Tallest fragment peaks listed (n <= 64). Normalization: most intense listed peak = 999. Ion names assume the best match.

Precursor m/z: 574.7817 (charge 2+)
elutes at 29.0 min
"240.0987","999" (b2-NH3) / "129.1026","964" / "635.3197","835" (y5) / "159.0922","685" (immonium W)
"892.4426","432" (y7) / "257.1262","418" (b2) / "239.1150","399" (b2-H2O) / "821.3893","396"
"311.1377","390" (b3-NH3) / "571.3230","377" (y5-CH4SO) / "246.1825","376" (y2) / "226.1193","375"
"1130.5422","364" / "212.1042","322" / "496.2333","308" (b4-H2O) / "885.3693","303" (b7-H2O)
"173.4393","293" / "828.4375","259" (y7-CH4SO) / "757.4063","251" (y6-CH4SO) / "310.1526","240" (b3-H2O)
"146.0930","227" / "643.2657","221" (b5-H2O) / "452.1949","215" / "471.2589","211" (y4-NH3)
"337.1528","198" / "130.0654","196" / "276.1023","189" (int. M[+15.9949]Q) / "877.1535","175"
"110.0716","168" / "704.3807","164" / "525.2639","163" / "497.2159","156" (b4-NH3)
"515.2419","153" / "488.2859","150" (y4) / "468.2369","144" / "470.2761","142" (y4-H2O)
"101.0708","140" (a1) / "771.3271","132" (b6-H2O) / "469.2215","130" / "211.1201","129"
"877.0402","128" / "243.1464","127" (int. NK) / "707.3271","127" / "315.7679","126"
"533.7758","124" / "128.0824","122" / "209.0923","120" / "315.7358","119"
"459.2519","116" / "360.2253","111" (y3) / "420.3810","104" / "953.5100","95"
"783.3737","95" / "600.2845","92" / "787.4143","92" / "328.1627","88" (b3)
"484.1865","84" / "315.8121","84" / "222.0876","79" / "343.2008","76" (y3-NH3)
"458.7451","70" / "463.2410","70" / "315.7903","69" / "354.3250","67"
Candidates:
1. QQAWM[+15.9949]QNKV, probability 0.99
Mods: oxidation on M5 | Chemical formula: C49H77N15O15S | Theoretical neutral mass: 1147.5444 Da | Matched intensity: 54% | Cleavages seen: 6 of 8 | From protein: pre-mRNA 3' end processing protein WDR33 (WDR33, Q9C0J8) | Residues: 505-513 | Organism: Homo sapiens

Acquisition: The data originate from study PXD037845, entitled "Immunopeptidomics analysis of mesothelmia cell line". The biological source of the sample is Homo sapiens. Cryomilled cells lysed in IGEPAL buffer; HLA-I complexes captured with W6/32 antibody, eluted with 10% acetic acid, RP-HPLC fractionated into 48 fractions concatenated to 10; nanoLC C18 Orbitrap Fusion DDA, HCD, no enzyme. Proteolytic digestion was not part of the sample preparation. The instrument used was Orbitrap Fusion.